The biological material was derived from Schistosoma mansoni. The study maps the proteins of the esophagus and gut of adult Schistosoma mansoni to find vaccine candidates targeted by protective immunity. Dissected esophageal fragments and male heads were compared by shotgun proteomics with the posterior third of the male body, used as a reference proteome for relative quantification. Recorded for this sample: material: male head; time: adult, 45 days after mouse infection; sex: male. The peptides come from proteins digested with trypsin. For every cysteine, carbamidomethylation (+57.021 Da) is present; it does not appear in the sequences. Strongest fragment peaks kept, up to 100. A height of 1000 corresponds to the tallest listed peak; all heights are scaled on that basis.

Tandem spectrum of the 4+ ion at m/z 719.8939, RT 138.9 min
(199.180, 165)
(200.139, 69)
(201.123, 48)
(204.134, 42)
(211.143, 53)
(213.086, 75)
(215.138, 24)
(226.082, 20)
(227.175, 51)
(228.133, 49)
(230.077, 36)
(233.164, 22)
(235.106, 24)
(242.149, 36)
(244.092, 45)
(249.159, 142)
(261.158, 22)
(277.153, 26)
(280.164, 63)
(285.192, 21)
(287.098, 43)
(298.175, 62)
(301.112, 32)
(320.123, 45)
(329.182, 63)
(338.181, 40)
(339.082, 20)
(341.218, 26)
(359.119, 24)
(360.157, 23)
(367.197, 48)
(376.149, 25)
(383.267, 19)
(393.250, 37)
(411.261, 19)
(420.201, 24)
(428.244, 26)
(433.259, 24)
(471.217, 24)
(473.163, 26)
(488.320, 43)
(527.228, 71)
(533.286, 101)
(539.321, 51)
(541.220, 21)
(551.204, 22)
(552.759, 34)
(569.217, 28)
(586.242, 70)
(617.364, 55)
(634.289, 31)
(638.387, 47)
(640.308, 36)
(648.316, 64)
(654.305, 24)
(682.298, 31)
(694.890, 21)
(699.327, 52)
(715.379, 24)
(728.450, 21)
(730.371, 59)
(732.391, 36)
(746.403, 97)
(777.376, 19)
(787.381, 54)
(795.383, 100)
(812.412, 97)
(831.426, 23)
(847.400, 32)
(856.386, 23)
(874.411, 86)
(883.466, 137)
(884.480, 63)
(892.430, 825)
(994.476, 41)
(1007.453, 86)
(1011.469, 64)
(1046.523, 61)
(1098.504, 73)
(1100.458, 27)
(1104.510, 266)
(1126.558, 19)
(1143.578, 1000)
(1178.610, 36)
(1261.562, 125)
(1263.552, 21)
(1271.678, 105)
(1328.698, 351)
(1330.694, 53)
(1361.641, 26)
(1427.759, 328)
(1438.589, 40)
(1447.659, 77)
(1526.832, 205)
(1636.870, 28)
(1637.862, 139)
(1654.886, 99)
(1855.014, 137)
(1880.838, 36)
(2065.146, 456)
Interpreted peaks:
488.320 y4+
617.364 y5+
746.403 y6+
883.466 y7+
1046.523 y8+
1143.578 y9+
1271.678 y10+
1328.698 y11+
1427.759 y12+
1526.832 y13+
1654.886 y14+
884.480 y15++
1855.014 y16+
2065.146 y18+
227.175 b2+
699.327 b7+
812.412 b8+
1126.558 y9-NH3+
1636.870 y14-H2O+
1637.862 y14-NH3+
682.298 b7-NH3+
795.383 b8-NH3+
892.430 b9-NH3+
199.180 a2+
715.379 precursor-H2O++++
200.139 internal NL-CO
201.123 internal LS
211.143 internal LP
226.082 internal EN-H2O
228.133 internal NL
230.077 internal DGG
242.149 internal IQ
244.092 internal EN
280.164 internal PLS-H2O
285.192 internal VGK
298.175 internal PLS
301.112 internal GEN
329.182 internal SIQ
341.218 internal IQV
359.119 internal DGGE
411.261 internal LPLS
539.321 internal PLSIQ
638.387 internal PLSIQV
Possible identities:
1) LLDGGENLPLSIQVVGKPYHEETVLR (confidence 0.99)
Mods: none | Molecular formula: C129H210N34O40 | Precursor mass error: +0.7 ppm | Backbone bonds with an ion: 16 of 25 | Observed mass: 2875.546 Da
Likely interfering peptide: LYGNDFSVYSHSFLCYGK/3 at m/z 719.66, with y2+ 204.134, b2+ 277.153, y3+ 367.197, y4+ 527.228, y5+ 640.308, y6+ 787.381, y7+ 874.411, y8+ 1011.469, y9+ 1098.504, y10+ 1261.562, y12+ 1447.659